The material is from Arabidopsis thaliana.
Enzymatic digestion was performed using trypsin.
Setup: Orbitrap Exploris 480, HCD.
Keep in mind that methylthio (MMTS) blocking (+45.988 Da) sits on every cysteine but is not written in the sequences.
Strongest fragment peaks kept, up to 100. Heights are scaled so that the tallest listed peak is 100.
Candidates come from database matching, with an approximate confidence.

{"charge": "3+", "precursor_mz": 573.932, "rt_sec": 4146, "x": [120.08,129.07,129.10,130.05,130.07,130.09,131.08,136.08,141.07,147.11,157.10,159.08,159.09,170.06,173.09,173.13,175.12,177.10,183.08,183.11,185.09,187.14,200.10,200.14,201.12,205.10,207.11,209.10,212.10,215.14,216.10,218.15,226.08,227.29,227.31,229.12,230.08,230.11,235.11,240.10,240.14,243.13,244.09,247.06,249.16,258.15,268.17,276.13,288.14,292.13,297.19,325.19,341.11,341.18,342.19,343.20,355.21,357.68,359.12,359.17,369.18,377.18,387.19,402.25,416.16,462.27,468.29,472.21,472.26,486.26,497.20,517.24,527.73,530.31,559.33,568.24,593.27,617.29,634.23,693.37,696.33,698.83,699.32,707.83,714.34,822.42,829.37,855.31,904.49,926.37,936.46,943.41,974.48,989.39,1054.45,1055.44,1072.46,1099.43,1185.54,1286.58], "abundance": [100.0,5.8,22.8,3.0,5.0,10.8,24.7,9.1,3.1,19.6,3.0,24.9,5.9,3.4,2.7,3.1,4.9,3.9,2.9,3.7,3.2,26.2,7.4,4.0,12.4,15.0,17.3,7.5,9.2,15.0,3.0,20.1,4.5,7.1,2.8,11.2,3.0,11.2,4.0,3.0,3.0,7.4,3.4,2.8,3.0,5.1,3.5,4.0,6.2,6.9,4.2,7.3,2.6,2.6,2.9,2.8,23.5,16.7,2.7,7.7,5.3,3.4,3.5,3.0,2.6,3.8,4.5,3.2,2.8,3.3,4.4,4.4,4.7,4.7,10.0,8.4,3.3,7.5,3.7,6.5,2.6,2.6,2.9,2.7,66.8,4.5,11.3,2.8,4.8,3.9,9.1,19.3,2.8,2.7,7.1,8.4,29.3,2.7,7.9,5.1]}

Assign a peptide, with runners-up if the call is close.
ASFGATIENDPCIHAK (prob. 99%)

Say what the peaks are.
147.11 (y1) | 218.15 (y2) | 355.21 (y3) | 468.29 (y4) | 617.29 (y5) | 714.34 (y6) | 357.68 (y6 2+) | 829.37 (y7) | 943.41 (y8) | 1072.46 (y9) | 1185.54 (y10) | 593.27 (y10 2+) | 1286.58 (y11) | 707.83 (y13 2+) | 159.08 (b2) | 129.10 (y1-H2O) | 130.09 (y1-NH3) | 200.14 (y2-H2O) | 201.12 (y2-NH3) | 1054.45 (y9-H2O) | 527.73 (y9-H2O 2+) | 698.83 (y13-H2O 2+) | 699.32 (y13-NH3 2+) | 141.07 (b2-H2O) | 288.14 (b3-H2O) | 517.24 (b6-H2O) | 131.08 (a2) | 129.07 (int. GA) | 173.09 (int. AT) | 177.10 (int. FG-CO) | 187.14 (int. TI-CO) | 205.10 (int. FG) | 207.11 (int. SF-CO) | 209.10 (int. HA) | 212.10 (int. GAT-H2O) | 215.14 (int. TI) | 216.10 (int. EN-CO) | 226.08 (int. EN-H2O) | 230.08 (int. ND) | 230.11 (int. GAT) | 235.11 (int. SF) | 243.13 (int. IE) | 244.09 (int. EN) | 247.06 (int. PC) | 276.13 (int. FGA) | 292.13 (int. SFG) | 341.11 (int. END-H2O) | 343.20 (int. GATI) | 359.12 (int. END) | 377.18 (int. FGAT) | 472.21 (int. IEND) | 497.20 (int. PCIH) | 568.24 (int. PCIHA) | 120.08 (imm. F)

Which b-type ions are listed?
b2.

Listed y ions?
y1, y2, y3, y4, y5, y6, y7, y8, y9, y10, y11 and y13.

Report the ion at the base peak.
It is imm. F at m/z 120.08: the immonium ion of phenylalanine.

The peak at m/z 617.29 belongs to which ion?
m/z 617.29 = y5; the last 5 residues (CIHAK), charge 1+.